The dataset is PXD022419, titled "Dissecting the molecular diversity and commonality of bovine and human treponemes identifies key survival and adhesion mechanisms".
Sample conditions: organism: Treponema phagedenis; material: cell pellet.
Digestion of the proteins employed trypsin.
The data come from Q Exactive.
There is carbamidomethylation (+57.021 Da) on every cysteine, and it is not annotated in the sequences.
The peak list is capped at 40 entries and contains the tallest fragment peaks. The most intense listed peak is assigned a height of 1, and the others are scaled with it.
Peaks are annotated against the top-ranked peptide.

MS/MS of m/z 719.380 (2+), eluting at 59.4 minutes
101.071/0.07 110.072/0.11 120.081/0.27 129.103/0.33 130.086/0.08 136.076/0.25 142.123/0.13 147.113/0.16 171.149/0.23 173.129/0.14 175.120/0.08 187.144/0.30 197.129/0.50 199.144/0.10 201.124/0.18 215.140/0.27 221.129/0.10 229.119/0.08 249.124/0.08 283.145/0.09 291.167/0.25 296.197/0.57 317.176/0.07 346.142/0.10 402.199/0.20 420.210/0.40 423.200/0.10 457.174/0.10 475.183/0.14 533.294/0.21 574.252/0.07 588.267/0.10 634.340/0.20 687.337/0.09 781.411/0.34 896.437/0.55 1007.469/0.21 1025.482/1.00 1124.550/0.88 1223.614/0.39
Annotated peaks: y1 +K = 147.113; y3 +SG = 291.167; y4 +E = 420.210; y5 +I = 533.294; y6 +T = 634.340; y7 +F = 781.411; y8 +D = 896.437; y9 +E = 1025.482; y10 +V = 1124.550; y11 +V = 1223.614; b2 +LT = 215.140; y1-H2O = 129.103; y1-NH3 = 130.086; y4-H2O = 402.199; y9-H2O = 1007.469; b2-H2O = 197.129; b3-H2O = 296.197; a2 = 187.144; internal VV-CO = 171.149; internal TV-CO = 173.129; internal VV = 199.144; internal TV = 201.124; internal FT-CO = 221.129; internal VE = 229.119; internal FT = 249.124; imm F = 120.081
Hits: {"LTVVEDFTIESGK": "99%"}
Chemical formula: C64H104N14O23
Monoisotopic mass: 1436.7399 Da
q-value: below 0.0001